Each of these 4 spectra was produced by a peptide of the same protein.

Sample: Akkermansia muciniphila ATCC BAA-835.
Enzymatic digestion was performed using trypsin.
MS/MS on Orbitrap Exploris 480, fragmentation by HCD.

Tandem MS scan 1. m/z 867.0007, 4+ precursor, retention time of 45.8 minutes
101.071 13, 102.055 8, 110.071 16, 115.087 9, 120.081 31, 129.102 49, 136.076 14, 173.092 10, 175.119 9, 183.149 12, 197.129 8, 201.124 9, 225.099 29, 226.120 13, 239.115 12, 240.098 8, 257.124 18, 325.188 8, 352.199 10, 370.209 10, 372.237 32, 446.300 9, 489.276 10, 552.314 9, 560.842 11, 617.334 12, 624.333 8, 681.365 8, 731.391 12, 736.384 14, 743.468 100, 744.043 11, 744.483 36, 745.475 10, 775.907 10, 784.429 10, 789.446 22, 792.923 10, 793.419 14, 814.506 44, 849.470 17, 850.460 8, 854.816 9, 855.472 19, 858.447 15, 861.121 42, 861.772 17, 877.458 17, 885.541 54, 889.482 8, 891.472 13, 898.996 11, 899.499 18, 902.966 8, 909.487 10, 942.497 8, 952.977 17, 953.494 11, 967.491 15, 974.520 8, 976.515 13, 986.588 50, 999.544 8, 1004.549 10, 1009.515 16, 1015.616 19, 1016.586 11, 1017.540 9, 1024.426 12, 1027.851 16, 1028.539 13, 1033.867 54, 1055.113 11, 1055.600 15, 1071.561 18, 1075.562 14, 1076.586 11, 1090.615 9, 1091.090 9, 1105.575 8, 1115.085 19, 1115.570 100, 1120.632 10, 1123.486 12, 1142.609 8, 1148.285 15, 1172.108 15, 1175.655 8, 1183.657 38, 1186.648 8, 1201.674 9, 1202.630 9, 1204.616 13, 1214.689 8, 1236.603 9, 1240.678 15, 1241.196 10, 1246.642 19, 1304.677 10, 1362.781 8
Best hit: GSDFEKKVIAGNPQLLVKLAAADITAAPTVLSVK
Match probability: 99%
Not ruled out: none close
Peak assignments:
* 101.07 = imm Q
* 102.06 = imm E
* 120.08 = imm F
* 129.10 = y1-H2O
* 372.24 = y7 2+
* 446.30 = y4
* 736.38 = b14 2+
* 743.47 = y7
* 789.45 = b23 3+
* 792.92 = b15 2+
* 793.42 = b15 2+ isotope
* 814.51 = y8
* 849.47 = b16 2+
* 885.54 = y9
* 891.47 = b8
* 899.00 = b17 2+
* 899.50 = b17 2+ isotope
* 986.59 = y10
* 1004.55 = b9
* 1055.11 = b20 2+
* 1075.56 = b10
* 1090.62 = b21 2+
* 1115.57 = b11-NH3
* 1183.66 = b23 2+
* 1214.69 = y12
* 1246.64 = b12

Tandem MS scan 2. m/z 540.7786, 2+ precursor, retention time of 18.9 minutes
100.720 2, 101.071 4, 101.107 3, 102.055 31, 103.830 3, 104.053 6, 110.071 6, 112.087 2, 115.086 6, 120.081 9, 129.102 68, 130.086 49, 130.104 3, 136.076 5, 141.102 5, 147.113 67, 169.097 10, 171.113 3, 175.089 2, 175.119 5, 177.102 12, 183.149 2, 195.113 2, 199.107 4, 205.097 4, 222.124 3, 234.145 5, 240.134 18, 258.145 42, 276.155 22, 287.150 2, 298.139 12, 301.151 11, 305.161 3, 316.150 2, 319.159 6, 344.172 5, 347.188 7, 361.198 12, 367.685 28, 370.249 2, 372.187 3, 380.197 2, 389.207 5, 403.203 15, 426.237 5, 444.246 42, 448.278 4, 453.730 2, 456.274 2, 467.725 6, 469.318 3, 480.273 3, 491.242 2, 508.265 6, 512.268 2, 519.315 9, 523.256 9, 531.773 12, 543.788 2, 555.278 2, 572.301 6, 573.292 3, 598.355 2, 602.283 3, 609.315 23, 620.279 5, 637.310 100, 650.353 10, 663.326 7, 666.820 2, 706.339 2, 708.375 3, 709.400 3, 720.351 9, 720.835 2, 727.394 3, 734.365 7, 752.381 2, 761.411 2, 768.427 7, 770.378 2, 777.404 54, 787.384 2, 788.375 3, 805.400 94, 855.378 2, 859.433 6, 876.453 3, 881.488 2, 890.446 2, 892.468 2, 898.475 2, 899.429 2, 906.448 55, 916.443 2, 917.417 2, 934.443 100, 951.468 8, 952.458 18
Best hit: GFRFEPAEK
Match probability: 99%
Not ruled out: none close
Peak assignments:
* 101.11 = imm K
* 102.06 = imm E
* 112.09 = imm R-NH3
* 120.08 = imm F
* 129.10 = y1-H2O
* 130.09 = y1-NH3
* 130.10 = y1-H2O isotope
* 141.10 = internal-PA-CO
* 147.11 = y1
* 169.10 = internal-PA
* 177.10 = a2
* 205.10 = b2
* 258.15 = y2-H2O
* 276.16 = y2
* 287.15 = y5 2+
* 298.14 = internal-EPA
* 319.16 = b5 2+
* 344.17 = b3-NH3
* 361.20 = b3
* 367.69 = b6 2+
* 403.20 = b7 2+
* 426.24 = y4-H2O
* 444.25 = y4
* 467.73 = b8 2+
* 480.27 = a4
* 491.24 = b4-NH3
* 508.27 = b4
* 512.27 = y8 2+
* 531.77 = p-H2O 2+
* 555.28 = y5-H2O
* 573.29 = y5
* 609.32 = a5
* 620.28 = b5-NH3
* 637.31 = b5
* 720.35 = y6
* 734.37 = b6
* 777.40 = a7
* 787.38 = b7-H2O
* 788.38 = b7-NH3
* 805.40 = b7
* 859.43 = y7-NH3
* 876.45 = y7
* 906.45 = a8
* 917.42 = b8-NH3
* 934.44 = b8

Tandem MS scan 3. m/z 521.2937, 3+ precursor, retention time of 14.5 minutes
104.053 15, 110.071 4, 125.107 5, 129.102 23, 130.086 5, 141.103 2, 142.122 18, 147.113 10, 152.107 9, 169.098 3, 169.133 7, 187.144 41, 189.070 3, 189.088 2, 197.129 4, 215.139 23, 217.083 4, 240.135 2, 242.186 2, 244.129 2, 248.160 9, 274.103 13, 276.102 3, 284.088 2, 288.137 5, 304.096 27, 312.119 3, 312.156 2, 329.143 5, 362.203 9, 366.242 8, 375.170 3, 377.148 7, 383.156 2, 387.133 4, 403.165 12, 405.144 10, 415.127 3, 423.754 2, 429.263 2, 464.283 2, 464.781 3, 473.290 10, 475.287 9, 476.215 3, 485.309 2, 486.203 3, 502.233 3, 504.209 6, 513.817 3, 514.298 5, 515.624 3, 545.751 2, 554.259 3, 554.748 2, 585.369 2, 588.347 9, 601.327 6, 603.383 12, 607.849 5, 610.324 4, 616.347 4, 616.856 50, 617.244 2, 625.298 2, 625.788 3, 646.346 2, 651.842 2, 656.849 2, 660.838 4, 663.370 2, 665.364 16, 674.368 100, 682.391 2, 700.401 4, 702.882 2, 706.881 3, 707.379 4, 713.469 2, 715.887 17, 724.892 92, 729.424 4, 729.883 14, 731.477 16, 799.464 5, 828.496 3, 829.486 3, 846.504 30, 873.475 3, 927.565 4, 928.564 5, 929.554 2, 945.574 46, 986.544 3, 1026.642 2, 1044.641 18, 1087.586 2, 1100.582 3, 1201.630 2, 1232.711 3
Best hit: LTDGMVVDKKLNTK
Match probability: 99%
Not ruled out: none close
Peak assignments:
* 104.05 = imm M
* 129.10 = y1-H2O
* 130.09 = y1-NH3
* 147.11 = y1
* 187.14 = a2
* 189.07 = internal-GM
* 189.09 = internal-TD-CO
* 197.13 = b2-H2O
* 215.14 = b2
* 217.08 = internal-TD
* 242.19 = internal-KL
* 244.13 = internal-DK
* 248.16 = y2
* 274.10 = internal-TDG
* 288.14 = internal-GMV
* 304.10 = internal-DGM
* 312.16 = b3-H2O
* 362.20 = y3
* 366.24 = y6 2+
* 403.17 = internal-DGMV
* 405.14 = internal-TDGM
* 423.75 = y7 2+
* 464.28 = y8-H2O 2+
* 464.78 = y8-NH3 2+
* 473.29 = y8 2+
* 475.29 = y4
* 485.31 = internal-DKKL
* 513.82 = y9-H2O 2+
* 585.37 = y5-H2O
* 588.35 = y10 2+
* 603.38 = y5
* 607.85 = y11-H2O 2+
* 616.86 = y11 2+
* 665.36 = y12-H2O 2+
* 674.37 = y12 2+
* 713.47 = y6-H2O
* 715.89 = y13-H2O 2+
* 724.89 = y13 2+
* 731.48 = y6
* 828.50 = y7-H2O
* 829.49 = y7-NH3
* 846.50 = y7
* 927.57 = y8-H2O
* 945.57 = y8
* 1044.64 = y9
* 1087.59 = b10
* 1232.71 = y11

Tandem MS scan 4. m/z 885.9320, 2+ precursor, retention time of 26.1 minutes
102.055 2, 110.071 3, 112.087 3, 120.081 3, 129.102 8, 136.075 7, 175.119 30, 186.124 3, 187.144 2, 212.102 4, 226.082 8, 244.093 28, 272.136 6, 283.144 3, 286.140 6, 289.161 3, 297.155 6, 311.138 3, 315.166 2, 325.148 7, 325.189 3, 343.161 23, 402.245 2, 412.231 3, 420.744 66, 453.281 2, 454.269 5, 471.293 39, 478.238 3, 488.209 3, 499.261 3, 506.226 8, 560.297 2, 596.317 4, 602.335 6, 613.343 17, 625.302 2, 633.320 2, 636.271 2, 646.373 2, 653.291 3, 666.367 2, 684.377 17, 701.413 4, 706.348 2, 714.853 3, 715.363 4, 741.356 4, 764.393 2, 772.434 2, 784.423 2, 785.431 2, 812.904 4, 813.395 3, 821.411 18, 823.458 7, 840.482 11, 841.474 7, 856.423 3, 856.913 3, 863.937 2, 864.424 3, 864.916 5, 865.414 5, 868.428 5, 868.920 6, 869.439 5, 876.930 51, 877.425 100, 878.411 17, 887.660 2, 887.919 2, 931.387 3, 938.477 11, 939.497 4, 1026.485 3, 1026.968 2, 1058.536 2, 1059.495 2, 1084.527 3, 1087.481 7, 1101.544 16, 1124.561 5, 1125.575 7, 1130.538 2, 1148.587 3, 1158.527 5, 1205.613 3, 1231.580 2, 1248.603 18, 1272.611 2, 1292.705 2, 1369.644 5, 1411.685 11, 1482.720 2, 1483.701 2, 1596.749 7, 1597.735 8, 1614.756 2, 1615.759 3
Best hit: ENVYFYDRAPNLNR
Match probability: 99%
Not ruled out: none close
Peak assignments:
* 102.06 = a1
* 112.09 = imm R-NH3
* 120.08 = imm F
* 136.08 = imm Y
* 175.12 = y1
* 212.10 = internal-PN
* 226.08 = b2-H2O
* 244.09 = b2
* 272.14 = y2-NH3
* 283.14 = internal-YF-CO
* 289.16 = y2
* 311.14 = internal-YF
* 315.17 = a3
* 325.15 = b3-H2O
* 325.19 = internal-PNL
* 343.16 = b3
* 402.25 = y3
* 412.23 = y7-NH3 2+
* 420.74 = y7 2+
* 488.21 = b4-H2O
* 499.26 = y4-NH3
* 506.23 = b4
* 596.32 = y5-NH3
* 613.34 = y5
* 625.30 = a5
* 633.32 = y10 2+
* 636.27 = b5-NH3
* 653.29 = b5
* 684.38 = y6
* 706.35 = y11-NH3 2+
* 714.85 = y11 2+
* 764.39 = y12 2+
* 812.90 = y13-NH3 2+
* 821.41 = y13 2+
* 823.46 = y7-NH3
* 840.48 = y7
* 876.93 = p-H2O 2+
* 877.43 = p-NH3 2+
* 931.39 = b7
* 938.48 = y8-NH3
* 1059.50 = a8
* 1087.48 = b8
* 1101.54 = y9-NH3
* 1158.53 = b9
* 1248.60 = y10-NH3
* 1411.69 = y11-NH3
* 1482.72 = b12
* 1596.75 = b13

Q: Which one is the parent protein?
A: Glycoside hydrolase family 31 (Amuc_1008, B2UQU9).

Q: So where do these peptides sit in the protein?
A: ENVYFYDRAPNLNR (792-805), GSDFEKKVIAGNPQLLVKLAAADITAAPTVLSVK (810-843), GFRFEPAEK (844-852), LTDGMVVDKKLNTK (1296-1309).

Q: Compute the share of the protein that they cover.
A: That is 71 of 1311 residues, so 5%.